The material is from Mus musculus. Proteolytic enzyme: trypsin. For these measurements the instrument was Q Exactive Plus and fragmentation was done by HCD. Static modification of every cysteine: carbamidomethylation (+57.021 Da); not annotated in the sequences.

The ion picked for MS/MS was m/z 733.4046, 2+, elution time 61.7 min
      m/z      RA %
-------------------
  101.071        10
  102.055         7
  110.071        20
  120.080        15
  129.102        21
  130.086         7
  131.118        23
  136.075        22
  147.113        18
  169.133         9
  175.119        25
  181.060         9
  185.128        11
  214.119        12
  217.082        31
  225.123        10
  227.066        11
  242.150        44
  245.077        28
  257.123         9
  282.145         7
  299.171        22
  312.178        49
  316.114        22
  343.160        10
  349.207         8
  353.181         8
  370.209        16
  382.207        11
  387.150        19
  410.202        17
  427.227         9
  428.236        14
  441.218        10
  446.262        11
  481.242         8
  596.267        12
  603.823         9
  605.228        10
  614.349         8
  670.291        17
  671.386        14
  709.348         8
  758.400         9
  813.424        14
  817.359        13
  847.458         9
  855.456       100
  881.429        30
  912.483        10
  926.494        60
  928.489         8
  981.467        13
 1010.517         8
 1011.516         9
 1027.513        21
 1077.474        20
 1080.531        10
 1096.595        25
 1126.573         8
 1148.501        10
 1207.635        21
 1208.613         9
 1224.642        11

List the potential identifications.
LQQGIAPSGPAGELK
Probability correct: 99%
Other candidates: -

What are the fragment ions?
101.07 imm Q, 102.06 imm E, 129.10 y1-H2O+, 130.09 y1-NH3+, 147.11 y1+, 225.12 b2-NH3+, 242.15 b2+, 299.17 internal QGI, 353.18 b3-NH3+, 370.21 b3+, 410.20 b4-NH3+, 427.23 b4+, 428.24 y9++, 446.26 y4+, 603.82 y13-H2O++, 614.35 y6+, 758.40 y8+, 855.46 y9+, 926.49 y10+, 1096.60 y12+, 1207.64 y13-NH3+, 1224.64 y13+

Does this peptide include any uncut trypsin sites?
No missed sites.

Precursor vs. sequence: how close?
The theoretical value, m/z 733.4041, yields a relative error of +0.7 ppm.